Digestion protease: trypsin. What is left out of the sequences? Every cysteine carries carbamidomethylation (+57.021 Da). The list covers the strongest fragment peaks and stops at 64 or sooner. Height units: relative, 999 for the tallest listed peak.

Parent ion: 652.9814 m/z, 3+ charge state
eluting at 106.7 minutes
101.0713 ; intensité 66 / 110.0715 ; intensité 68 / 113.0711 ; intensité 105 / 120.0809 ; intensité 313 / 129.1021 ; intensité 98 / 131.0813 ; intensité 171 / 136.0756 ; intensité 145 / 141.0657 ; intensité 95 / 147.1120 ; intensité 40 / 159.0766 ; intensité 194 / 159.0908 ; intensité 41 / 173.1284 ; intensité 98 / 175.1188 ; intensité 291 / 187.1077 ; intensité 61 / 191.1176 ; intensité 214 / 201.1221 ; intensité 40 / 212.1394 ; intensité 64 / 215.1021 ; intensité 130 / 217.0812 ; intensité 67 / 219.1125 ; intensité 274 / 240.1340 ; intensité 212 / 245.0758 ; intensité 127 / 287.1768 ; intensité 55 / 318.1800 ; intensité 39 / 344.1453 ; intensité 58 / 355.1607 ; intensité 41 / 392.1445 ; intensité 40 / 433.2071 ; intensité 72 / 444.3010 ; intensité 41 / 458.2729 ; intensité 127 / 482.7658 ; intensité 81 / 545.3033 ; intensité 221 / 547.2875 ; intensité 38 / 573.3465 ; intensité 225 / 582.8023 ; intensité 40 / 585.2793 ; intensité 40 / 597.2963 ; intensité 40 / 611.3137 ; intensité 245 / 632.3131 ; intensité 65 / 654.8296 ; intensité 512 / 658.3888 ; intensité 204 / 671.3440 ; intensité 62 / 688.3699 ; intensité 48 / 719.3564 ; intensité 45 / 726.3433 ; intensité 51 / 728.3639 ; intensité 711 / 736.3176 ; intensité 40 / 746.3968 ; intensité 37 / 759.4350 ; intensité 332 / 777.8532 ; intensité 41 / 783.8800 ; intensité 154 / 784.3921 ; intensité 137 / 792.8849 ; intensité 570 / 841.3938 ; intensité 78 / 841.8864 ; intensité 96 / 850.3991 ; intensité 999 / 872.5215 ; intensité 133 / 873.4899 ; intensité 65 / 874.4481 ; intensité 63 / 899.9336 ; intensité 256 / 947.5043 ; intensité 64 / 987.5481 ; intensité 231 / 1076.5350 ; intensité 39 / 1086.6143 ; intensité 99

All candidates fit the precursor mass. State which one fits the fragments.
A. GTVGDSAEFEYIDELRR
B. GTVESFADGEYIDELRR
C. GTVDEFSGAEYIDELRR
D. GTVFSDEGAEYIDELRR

The answer is C. Per candidate, the matched b and y ions number 10 for A, 10 for B, 16 for C and 13 for D.

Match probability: 0.99
Fragment annotation:
ion	m/z
immonium F	120.0809
a2	131.0813
immonium Y	136.0756
b2-H2O	141.0657
b2	159.0766
internal-TV-CO	173.1284
y1	175.1188
internal-VD-CO	187.1077
internal-TV	201.1221
internal-VD	215.1021
internal-DE-CO	217.0812
b3-H2O	240.1340
internal-DE	245.0758
y4++	287.1768
internal-VDE	344.1453
b4-H2O	355.1607
internal-DEF	392.1445
y3	444.3010
y7++	482.7658
y8++	547.2875
y4	573.3465
y9++	582.8023
y10++	611.3137
y11++	654.8296
y5-NH3	671.3440
y5	688.3699
y12-H2O++	719.3564
y12++	728.3639
b7	736.3176
y13-H2O++	783.8800
y13++	792.8849
y14-H2O++	841.3938
y14-NH3++	841.8864
y14++	850.3991
y15++	899.9336
y8-NH3	1076.5350
Further peaks fit a co-eluting peptide: AFVDLTLSPSVR (2+, m/z 652.86): b2 219.1125, b3 318.1800, b4 433.2071, y4 458.2729, y5 545.3033, y6 658.3888, y7 759.4350, y8 872.5215, y9 987.5481, y10 1086.6143